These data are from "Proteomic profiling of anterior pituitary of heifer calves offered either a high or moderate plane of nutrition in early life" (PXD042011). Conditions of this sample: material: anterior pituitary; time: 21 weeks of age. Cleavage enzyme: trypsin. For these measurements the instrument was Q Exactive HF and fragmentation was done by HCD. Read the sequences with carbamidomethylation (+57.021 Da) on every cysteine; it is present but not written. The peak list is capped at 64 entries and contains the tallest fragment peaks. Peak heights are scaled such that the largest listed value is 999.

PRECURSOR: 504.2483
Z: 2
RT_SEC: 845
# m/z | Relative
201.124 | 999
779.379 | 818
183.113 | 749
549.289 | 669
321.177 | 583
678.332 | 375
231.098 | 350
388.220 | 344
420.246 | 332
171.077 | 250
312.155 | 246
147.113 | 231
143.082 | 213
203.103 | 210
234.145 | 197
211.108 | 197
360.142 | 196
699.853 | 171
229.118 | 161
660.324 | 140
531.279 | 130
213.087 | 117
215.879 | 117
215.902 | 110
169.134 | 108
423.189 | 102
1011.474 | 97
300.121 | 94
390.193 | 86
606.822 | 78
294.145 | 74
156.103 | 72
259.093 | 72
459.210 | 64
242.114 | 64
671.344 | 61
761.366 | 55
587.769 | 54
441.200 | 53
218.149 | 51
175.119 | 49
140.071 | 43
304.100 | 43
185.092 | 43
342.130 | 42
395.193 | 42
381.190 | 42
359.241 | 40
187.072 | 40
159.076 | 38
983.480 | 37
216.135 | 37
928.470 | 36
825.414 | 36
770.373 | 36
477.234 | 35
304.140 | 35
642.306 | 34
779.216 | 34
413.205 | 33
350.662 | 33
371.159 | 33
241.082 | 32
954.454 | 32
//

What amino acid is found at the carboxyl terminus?
It is lysine (K).

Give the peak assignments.
147.113: y_1; 234.145: y_2; 321.177: y_3; 420.246: y_4; 549.289: y_5; 678.332: y_6; 779.379: y_7; 390.193: y_7 2+; 229.118: b_2; 459.210: b_4; 216.135: y_2-H2O; 531.279: y_5-H2O; 660.324: y_6-H2O; 761.366: y_7-H2O; 381.190: y_7-H2O 2+; 211.108: b_2-H2O; 312.155: b_3-H2O; 441.200: b_4-H2O; 201.124: a_2; 203.103: TE-CO internal; 213.087: TE-H2O internal; 231.098: TE internal; 241.082: EE-H2O internal; 259.093: EE internal; 342.130: TEE-H2O internal; 360.142: TEE internal

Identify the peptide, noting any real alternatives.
{"EVTEEVSSK": "99%"}

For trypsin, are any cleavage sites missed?
There are none.